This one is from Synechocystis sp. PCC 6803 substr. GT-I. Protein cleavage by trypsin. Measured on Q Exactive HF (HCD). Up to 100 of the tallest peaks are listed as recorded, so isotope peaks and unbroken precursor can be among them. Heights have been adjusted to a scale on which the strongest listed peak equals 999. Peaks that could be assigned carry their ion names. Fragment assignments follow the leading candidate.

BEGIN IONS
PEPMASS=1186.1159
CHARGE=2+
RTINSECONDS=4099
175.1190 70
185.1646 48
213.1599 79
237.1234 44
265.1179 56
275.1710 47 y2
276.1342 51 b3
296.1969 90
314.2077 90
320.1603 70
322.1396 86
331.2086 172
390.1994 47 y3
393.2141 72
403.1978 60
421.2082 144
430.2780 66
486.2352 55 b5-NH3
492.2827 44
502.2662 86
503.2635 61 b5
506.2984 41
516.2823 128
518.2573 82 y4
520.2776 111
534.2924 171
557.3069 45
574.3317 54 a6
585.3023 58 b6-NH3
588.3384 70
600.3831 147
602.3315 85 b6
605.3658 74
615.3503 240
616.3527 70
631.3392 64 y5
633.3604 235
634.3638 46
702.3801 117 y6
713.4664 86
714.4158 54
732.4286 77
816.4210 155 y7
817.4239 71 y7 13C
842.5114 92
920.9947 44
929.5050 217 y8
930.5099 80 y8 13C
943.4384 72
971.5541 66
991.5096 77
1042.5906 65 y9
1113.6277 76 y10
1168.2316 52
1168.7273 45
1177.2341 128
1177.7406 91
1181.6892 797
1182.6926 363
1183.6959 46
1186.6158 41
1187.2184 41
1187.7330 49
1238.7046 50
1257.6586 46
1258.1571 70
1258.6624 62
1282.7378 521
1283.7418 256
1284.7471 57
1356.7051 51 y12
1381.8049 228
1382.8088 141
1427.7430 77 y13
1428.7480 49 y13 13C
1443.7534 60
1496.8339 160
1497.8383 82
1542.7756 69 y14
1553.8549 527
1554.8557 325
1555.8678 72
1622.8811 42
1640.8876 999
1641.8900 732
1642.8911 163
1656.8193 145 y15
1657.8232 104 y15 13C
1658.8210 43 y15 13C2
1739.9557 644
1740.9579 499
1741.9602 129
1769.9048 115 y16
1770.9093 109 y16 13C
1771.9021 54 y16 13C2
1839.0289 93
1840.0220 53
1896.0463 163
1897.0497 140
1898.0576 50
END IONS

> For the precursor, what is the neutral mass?
A neutral mass of 2370.217 Da follows from (m/z − 1.00728) × 2.

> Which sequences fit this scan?
FAGLNVLNDANEAIINALQDQK (prob. 0.99)
Likely interfering peptide: LVTYGVVSGDVTPIEEIGLVGVR (2+, m/z 1186.66): y1 175.1190, b2 213.1599, b3 314.2077, y3 331.2086, y4 430.2780, b5 534.2924, y6 600.3831, b6 633.3604, y7 713.4664, b7 732.4286, y8 842.5114, y9 971.5541, b10 991.5096, y11 1181.6892, y12 1282.7378, y13 1381.8049, y14 1496.8339, y15 1553.8549, y16 1640.8876, y17 1739.9557, y18 1839.0289, y19 1896.0463